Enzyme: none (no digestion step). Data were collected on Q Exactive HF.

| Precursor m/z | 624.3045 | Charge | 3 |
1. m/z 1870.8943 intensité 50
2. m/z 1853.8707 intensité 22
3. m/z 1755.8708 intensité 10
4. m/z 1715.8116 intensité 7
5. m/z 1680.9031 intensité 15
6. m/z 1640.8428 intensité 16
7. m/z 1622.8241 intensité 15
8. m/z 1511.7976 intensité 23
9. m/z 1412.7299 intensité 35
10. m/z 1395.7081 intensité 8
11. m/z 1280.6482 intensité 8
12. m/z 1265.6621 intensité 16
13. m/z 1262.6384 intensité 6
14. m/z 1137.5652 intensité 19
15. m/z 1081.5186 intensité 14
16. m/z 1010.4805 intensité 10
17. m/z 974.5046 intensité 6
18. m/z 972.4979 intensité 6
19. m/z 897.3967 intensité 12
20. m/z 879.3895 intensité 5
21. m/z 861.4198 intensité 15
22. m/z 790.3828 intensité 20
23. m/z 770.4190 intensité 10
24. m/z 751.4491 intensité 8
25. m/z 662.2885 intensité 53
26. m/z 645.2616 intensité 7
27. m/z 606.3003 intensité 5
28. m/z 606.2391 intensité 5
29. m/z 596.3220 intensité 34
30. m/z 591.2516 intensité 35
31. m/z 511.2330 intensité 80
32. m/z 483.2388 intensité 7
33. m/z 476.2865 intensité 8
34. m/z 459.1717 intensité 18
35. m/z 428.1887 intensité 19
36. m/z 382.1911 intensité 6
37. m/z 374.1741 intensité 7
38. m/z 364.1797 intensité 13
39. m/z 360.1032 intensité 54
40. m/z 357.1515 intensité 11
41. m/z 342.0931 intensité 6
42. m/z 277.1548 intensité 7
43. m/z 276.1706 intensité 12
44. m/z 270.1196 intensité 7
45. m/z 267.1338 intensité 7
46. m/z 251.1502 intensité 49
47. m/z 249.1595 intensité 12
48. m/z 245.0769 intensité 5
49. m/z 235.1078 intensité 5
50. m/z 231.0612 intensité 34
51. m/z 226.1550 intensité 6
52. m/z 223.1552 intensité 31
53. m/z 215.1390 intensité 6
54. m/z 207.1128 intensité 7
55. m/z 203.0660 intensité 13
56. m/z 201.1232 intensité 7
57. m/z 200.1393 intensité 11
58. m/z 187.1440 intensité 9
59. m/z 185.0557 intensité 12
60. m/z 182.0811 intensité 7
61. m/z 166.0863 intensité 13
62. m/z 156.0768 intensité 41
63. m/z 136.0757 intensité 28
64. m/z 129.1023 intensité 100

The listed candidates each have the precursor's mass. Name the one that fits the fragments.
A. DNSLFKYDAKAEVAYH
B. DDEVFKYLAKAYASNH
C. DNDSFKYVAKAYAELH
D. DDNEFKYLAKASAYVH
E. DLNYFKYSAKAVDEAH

B, namely DDEVFKYLAKAYASNH.

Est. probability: 99%
Fragment assignments: 136.08: Y immonium | 156.08: y1 | 200.14: internal AK | 203.07: a2 | 207.11: internal AY-CO | 231.06: b2 | 235.11: internal AY | 245.08: internal DE | 249.16: internal YL-CO | 270.12: y2 | 276.17: internal FK | 277.15: internal YL | 342.09: b3-H2O | 357.15: y3 | 360.10: b3 | 428.19: y4 | 459.17: b4 | 476.29: internal KYLA | 591.25: y5 | 606.24: b5 | 645.26: y6-NH3 | 662.29: y6 | 790.38: y7 | 861.42: y8 | 879.39: b7-H2O | 897.40: b7 | 974.50: y9 | 1010.48: b8 | 1081.52: b9 | 1137.57: y10 | 1262.64: b11-H2O | 1265.66: y11 | 1280.65: b11 | 1395.71: y12-NH3 | 1412.73: y12 | 1511.80: y13 | 1622.82: y14-H2O | 1640.84: y14 | 1715.81: b15 | 1755.87: y15 | 1870.89: prec